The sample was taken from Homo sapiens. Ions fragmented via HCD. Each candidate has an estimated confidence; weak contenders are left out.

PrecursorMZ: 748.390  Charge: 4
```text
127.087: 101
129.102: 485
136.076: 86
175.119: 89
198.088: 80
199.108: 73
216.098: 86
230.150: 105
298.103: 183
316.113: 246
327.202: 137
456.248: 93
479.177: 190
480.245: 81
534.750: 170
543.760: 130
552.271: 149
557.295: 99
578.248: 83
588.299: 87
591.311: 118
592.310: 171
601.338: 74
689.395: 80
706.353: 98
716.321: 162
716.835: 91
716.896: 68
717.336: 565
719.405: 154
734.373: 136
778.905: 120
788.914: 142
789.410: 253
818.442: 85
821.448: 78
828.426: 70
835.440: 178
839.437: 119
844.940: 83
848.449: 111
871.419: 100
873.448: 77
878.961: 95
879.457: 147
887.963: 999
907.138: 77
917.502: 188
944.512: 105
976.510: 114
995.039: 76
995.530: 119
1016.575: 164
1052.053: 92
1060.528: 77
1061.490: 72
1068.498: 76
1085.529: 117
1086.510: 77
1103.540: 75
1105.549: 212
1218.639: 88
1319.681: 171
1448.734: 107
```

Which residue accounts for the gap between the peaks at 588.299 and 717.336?
Difference 129.037, in line with glutamate (E) (residue mass 129.043).

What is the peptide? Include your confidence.
KTETQEK(+43.01)NTLPTKETIEQEKRSEIS
Conf.: fairly high, 85%
Next best: (+43.01)-KTETQEKNTLPTKETIEQEKRSEIS, very low, 10%
The fragments leave the site open.

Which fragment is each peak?
internal-NT-H2O = 198.088, internal-PT = 199.108, internal-NT = 216.098, b2 = 230.150, internal-PTK = 327.202, internal-PTKE = 456.248, y8-NH3++ = 480.245, b9-NH3++ = 543.760, b9++ = 552.271, internal-PTKET = 557.295, b5 = 588.299, y5 = 591.311, y15+++ = 592.310, b6 = 717.336, y6 = 719.405, y13++ = 788.914, y13++ isotope = 789.410, y14++ = 839.437, y7 = 848.449, b7-NH3 = 871.419, y15-H2O++ = 878.961, y15-NH3++ = 879.457, y15++ = 887.963, y16++ = 944.512, y8 = 976.510, y17++ = 995.039, y18++ = 1052.053, b9-H2O = 1085.529, b9-NH3 = 1086.510, b9 = 1103.540, y9 = 1105.549, y10 = 1218.639, y11 = 1319.681, y12 = 1448.734

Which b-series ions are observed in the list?
b2, b5, b6 and b9.

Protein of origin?
Thymosin beta-10 (TMSB10, P63313), residues 20 to 44.

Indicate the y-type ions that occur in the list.
y5, y6, y7, y8, y9, y10, y11, y12, y13, y14, y15, y16, y17 and y18.